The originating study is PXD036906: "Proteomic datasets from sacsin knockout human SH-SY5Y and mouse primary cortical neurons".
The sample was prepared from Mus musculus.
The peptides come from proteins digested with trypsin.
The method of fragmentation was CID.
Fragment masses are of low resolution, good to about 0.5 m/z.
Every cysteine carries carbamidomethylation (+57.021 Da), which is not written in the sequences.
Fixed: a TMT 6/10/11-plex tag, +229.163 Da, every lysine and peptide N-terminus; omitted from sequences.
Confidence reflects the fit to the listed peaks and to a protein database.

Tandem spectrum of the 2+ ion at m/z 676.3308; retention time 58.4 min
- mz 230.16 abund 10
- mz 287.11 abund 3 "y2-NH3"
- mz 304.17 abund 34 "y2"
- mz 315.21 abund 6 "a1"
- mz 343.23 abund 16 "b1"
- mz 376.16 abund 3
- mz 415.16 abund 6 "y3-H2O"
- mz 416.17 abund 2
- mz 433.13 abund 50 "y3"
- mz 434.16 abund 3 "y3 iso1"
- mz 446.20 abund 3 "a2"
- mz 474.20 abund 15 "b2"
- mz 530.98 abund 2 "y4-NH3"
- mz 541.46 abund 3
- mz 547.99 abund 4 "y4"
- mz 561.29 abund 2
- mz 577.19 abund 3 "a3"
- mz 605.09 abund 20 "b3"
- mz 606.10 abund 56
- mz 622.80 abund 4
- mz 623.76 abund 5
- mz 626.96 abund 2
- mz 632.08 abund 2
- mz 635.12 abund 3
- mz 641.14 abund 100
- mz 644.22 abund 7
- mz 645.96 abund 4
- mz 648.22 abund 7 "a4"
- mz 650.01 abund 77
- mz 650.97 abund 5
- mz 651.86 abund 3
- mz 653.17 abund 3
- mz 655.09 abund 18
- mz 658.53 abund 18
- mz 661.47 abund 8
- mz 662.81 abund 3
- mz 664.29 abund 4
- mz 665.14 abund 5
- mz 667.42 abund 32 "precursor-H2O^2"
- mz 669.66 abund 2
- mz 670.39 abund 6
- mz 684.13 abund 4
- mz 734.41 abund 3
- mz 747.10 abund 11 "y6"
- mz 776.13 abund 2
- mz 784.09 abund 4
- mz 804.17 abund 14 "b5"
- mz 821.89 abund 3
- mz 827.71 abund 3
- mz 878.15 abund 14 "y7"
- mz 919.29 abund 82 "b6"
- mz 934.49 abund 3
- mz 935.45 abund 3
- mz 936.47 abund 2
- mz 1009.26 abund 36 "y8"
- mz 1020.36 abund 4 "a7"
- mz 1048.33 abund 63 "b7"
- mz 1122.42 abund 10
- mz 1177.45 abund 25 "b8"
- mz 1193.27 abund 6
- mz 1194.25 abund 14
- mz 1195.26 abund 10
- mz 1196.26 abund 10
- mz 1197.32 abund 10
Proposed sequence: LMMAQDEER (99%)
Formula: C52[13C]4H95N14[15N]O19S2; Precursor mass error: -0.3 ppm; Share of listed intensity explained: 51%; Bond coverage: 7 of 8; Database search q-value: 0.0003; Organism: Mus musculus; Order not fixed by the main ion series: A4-Q5